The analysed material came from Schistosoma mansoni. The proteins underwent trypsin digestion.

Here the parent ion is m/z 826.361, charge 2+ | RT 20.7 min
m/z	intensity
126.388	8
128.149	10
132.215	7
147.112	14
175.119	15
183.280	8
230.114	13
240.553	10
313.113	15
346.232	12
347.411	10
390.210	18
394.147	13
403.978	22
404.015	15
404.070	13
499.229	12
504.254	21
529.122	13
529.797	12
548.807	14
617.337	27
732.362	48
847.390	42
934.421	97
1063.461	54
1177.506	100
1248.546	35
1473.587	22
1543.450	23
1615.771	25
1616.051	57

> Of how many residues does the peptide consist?
Number of residues: 15.

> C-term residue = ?
R, arginine.

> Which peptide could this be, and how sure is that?
- SSTQANESDDLNSQR [99%]

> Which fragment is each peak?
175.119,y1
230.114,internal TQ
390.210,y3
504.254,y4
617.337,y5
732.362,y6
847.390,y7
934.421,y8
1063.461,y9
1177.506,y10
1248.546,y11